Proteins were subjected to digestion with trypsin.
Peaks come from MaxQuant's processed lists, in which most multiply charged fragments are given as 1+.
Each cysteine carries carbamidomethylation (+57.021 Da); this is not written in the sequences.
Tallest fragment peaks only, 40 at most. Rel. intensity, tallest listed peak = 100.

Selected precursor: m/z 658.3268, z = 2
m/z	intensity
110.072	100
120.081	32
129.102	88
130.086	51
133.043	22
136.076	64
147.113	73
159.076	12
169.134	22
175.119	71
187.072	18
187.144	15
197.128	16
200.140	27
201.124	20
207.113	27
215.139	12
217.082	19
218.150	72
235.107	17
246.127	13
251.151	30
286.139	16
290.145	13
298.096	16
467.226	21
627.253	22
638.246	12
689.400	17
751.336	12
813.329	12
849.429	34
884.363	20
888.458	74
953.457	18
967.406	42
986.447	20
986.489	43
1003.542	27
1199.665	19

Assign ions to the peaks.
110.072 is immonium H; 129.102 is y1-H2O; 130.086 is y1-NH3; 133.043 is immonium C(cam); 147.113 is y1; 187.144 is int. TI-CO; 197.128 is int. TI-H2O; 200.140 is y2-H2O; 201.124 is y2-NH3; 215.139 is int. TI; 217.082 is b2; 218.150 is y2; 251.151 is int. IH; 298.096 is int. HC; 467.226 is b4; 627.253 is b5; 689.400 is y6; 813.329 is b6; 849.429 is y7; 967.406 is b8-H2O; 986.489 is y8

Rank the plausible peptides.
N(deam)TIHCWATIAK
P(correct): 98%

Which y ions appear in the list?
y1, y2, y6, y7 and y8.

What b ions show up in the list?
b2, b4, b5 and b6.

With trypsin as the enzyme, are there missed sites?
The peptide contains none.